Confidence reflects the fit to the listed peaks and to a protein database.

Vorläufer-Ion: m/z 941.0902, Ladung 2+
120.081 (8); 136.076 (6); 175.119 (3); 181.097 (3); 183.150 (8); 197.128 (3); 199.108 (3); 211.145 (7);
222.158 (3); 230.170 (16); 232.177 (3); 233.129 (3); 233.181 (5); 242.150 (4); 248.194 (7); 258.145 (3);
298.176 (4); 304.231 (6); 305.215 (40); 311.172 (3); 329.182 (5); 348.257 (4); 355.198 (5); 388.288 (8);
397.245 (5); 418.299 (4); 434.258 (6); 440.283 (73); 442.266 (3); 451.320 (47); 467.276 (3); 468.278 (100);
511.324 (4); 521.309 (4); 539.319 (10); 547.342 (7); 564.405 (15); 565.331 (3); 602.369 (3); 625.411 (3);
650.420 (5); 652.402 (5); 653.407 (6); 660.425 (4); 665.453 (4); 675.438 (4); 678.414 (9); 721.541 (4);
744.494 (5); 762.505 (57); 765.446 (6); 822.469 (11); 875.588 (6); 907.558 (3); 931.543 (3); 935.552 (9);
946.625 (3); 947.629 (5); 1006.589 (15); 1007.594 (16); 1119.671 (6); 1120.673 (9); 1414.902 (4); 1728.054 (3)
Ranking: {"[TMTpro]-YPLSGLALPTLK[TMTpro]": "firm, 99%"}
Mods: a TMTpro tag on the N-terminus and a TMTpro tag on K12; Molecular formula: C77[13C]14H151N15[15N]4O22; Calculated monoisotopic mass: 1880.1632 Da; Matched intensity: 76%; Backbone bonds with an ion: 11 of 11; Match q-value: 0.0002; Protein match: Alkyldihydroxyacetonephosphate synthase, peroxisomal (Agps, Q9EQR2); Protein positions: 104-115; Observed mass: 1880.166 Da; Stretches of unproven order: none
Peak annotations: 451.320 [y1], 564.405 [y2], 665.453 [y3], 762.505 [y4], 875.588 [y5], 946.625 [y6], 468.278 [b1], 565.331 [b2], 678.414 [b3], 765.446 [b4], 822.469 [b5], 935.552 [b6], 1006.589 [b7], 1119.671 [b8], 744.494 [y4-H2O], 440.283 [a1], 650.420 [a3], 907.558 [a6], 181.097 [int PT-H2O], 183.150 [int PL-CO], 199.108 [int PT], 211.145 [int PL], 242.150 [int GLA], 258.145 [int LSG], 298.176 [int PLS], 329.182 [int SGLA], 355.198 [int PLSG], 539.319 [int PLSGLA], 136.076 [Imm-Y], 305.215 [tag ion], 1007.594 [b7 13C]

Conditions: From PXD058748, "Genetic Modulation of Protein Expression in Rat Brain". Organism of origin: Rattus norvegicus. Sample conditions: material: whole brain. The protein sample was treated with trypsin for digestion. Fragmentation by HCD; spectra measured on Orbitrap Fusion.